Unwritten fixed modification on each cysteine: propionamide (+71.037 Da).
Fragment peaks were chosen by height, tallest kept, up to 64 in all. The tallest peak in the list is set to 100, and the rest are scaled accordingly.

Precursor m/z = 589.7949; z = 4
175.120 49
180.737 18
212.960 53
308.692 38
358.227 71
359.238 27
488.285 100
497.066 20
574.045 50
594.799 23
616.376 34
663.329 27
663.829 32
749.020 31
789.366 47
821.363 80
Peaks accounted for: [(175.120, "y1"), (359.238, "y3"), (488.285, "y4"), (616.376, "y5"), (308.692, "y5++"), (358.227, "y6++"), (594.799, "y10++"), (663.329, "y11++"), (821.363, "b14++"), (663.829, "y11++ isotope")]
Candidate: LGLM(+15.99)RDDTIHENDDVKEAIR, probability 90%
PTMs: oxidation on M4
Elemental formula: C97H162N30O36S
Explained intensity: 69%

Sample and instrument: organism=Bos taurus. Kidney cortex and medulla powder was lysed, separated by SDS-PAGE, and each lane cut into 10 slices for in-gel trypsin digestion. Peptides were run on EASY-nLC 1200 C18 nanoLC with a Q Exactive HF Orbitrap; slice data merged per animal. Recorded for this sample: strain: German Holstein; material: kidney cortex and medulla; medium: total mixed ration, 15% crude protein. Protein digestion was performed with trypsin. The instrument used was Q Exactive HF.